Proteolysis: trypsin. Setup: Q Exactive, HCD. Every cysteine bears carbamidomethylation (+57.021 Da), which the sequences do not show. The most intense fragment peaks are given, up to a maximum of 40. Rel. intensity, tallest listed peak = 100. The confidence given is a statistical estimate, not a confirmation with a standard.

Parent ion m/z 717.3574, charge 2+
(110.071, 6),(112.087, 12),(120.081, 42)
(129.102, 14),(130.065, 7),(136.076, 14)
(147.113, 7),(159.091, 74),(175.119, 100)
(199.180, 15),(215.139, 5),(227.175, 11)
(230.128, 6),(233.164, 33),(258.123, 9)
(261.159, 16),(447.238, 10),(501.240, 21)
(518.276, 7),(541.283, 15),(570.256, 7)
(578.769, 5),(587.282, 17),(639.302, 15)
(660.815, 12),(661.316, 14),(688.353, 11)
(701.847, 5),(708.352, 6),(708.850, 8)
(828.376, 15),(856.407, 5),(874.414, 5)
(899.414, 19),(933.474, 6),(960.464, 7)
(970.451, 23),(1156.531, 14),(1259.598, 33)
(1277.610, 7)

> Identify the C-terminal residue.
The residue is arginine (R).

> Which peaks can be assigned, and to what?
175.119 -> y1, 501.240 -> y4, 587.282 -> y10^2, 660.815 -> y11^2, 261.159 -> b2, 447.238 -> b3, 518.276 -> b4, 933.474 -> b8, 1259.598 -> b11, 828.376 -> y7-NH3, 899.414 -> y8-NH3, 970.451 -> y9-NH3, 1156.531 -> y10-NH3, 578.769 -> y10-NH3^2, 233.164 -> a2, 708.352 -> precursor-H2O^2, 708.850 -> precursor-NH3^2, 230.128 -> internal WA-CO, 258.123 -> internal WA, 112.087 -> imm. R-NH3, 120.081 -> imm. F, 159.091 -> imm. W, 661.316 -> y11^2 M+1

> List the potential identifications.
  LFWAAGMRPNDR [confident, 99%]

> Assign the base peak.
m/z 175.119: y1, the last residue (R), charge 1+.

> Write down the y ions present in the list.
y1, y4, y10 and y11.

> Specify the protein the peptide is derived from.
Phenylacetate--CoA ligase (Cthe_2792, A3DJ62, Acetivibrio thermocellus), residues 126 to 137.